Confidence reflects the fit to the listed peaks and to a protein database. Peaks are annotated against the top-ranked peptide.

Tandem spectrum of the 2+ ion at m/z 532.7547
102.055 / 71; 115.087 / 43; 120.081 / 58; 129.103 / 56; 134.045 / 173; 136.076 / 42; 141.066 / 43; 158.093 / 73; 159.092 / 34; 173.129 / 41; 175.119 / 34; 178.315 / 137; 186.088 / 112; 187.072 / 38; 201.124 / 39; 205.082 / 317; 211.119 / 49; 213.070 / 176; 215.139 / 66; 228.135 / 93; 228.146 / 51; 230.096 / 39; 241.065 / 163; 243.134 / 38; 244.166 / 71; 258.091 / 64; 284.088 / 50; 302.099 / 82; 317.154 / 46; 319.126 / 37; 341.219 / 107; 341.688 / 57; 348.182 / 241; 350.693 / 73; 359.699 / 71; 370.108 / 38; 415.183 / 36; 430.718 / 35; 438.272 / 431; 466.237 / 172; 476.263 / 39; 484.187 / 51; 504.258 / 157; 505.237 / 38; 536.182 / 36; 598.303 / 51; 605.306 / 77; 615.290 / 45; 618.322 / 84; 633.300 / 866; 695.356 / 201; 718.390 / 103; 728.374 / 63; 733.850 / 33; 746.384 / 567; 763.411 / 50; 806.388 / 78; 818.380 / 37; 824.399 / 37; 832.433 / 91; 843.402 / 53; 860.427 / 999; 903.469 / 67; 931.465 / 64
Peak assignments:
134.045 → y1 +D
205.082 → y2 +A
319.126 → y3 +N
228.146 → b2 +AR
504.258 → b4 +FE
633.300 → b5 +E
317.154 → b5++
746.384 → b6 +L
860.427 → b7 +N
430.718 → b7++
931.465 → b8 +A
466.237 → b8++
187.072 → y2-H2O
302.099 → y3-NH3
415.183 → y4-NH3
211.119 → b2-NH3
615.290 → b5-H2O
728.374 → b6-H2O
843.402 → b7-NH3
476.263 → a4
605.306 → a5
718.390 → a6
832.433 → a7
903.469 → a8
158.093 → internal NA-CO
186.088 → internal NA
215.139 → internal EL-CO
228.135 → internal LN
243.134 → internal EL
102.055 → Imm-E
120.081 → Imm-F
Best match: ARFEELNAD (confidence 0.99)
Formula: C45H69N13O17
Theoretical neutral mass: 1063.4934 Da
Bond coverage: 6 of 8
Neutral mass: 1063.495 Da
Cleavage: one end was not made by the enzyme
Residues whose order the peaks leave open: A1-R2, F3-E4

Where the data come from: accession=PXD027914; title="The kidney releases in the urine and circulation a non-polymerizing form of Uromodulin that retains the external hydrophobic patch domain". Sample organism: Homo sapiens. Conditions of this sample: method: Orbitrap Fusion Lumos, trypsin digest, EThcD. The protease here was trypsin. The spectra were recorded with HCD fragmentation.